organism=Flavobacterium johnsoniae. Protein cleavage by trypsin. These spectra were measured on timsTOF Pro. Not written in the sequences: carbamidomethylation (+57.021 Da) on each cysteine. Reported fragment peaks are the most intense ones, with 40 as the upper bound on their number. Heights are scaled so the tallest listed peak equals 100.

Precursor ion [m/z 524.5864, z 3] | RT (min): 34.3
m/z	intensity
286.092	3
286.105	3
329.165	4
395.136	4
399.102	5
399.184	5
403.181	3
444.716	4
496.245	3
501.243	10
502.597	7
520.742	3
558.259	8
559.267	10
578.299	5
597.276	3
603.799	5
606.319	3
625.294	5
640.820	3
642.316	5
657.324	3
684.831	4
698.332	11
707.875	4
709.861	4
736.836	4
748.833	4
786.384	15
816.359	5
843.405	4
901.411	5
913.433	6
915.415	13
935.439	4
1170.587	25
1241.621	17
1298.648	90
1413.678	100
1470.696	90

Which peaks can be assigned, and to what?
- y3, 501.243
- y8-NH3 2+, 520.742
- y4, 558.259
- y11-H2O 2+, 640.820
- y5, 657.324
- y12-H2O 2+, 698.332
- b8, 786.384
- y7, 901.411
- b9, 915.415
- y9, 1170.587
- y10, 1241.621
- y11, 1298.648
- y12, 1413.678
- y13, 1470.696

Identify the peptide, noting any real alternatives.
TGDGALRDEVGYYR
Certainty: 99%

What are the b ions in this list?
b8 and b9.

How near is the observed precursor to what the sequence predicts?
The deviation from the calculated m/z of 524.5865 is -0.1 ppm.